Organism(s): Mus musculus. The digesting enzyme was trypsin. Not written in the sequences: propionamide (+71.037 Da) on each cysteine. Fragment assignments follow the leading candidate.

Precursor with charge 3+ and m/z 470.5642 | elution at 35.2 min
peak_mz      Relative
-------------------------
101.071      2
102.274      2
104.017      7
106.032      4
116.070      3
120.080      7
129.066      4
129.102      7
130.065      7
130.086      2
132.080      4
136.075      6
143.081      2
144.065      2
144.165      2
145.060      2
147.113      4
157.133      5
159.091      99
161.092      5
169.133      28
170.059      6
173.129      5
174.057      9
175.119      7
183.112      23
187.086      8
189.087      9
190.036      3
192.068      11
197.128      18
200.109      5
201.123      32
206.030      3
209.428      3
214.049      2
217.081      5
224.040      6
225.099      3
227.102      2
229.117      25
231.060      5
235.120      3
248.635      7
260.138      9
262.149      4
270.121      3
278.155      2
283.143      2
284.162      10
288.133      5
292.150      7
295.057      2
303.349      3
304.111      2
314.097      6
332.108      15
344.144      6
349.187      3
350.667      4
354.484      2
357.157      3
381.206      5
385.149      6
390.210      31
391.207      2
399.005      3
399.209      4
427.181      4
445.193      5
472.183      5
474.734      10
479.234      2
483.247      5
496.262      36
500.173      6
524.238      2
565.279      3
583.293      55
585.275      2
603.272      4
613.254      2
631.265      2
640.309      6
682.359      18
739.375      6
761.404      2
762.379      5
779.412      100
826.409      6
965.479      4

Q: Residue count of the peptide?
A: 12 residues in total.

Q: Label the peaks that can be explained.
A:
175.119	y1 +R
262.149	y2 +S
399.209	y3 +H
200.109	y3++
496.262	y4 +P
248.635	y4++
583.293	y5 +S
292.150	y5++
682.359	y6 +V
779.412	y7 +P
390.210	y7++
965.479	y8 +W
483.247	y8++
229.117	b2 +LD
344.144	b3 +D
445.193	b4 +T
631.265	b5 +W
479.234	y4-NH3
565.279	y5-H2O
283.143	y5-H2O++
761.404	y7-H2O
762.379	y7-NH3
474.734	y8-NH3++
427.181	b4-H2O
613.254	b5-H2O
201.123	a2
603.272	a5
169.133	internal-PV-CO
189.087	internal-DT-CO
197.128	internal-PV
217.081	internal-DT
225.099	internal-HS
231.060	internal-DD
235.120	internal-PH
260.138	internal-TW-CO
270.121	internal-TW-H2O
288.133	internal-TW
314.097	internal-DDT-H2O
332.108	internal-DDT
159.091	immonium W

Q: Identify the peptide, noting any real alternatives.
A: LDDTWPVSPHSR
Chance of being right: 0.99
Close rivals: n/a

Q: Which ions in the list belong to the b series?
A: b2, b3, b4 and b5.

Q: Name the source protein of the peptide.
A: HCLS1-associated protein X-1 (Hax1, O35387), residues 170 to 181.

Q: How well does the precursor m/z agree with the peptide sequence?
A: That is an error of -2.0 ppm, since the calculated m/z is 470.5651.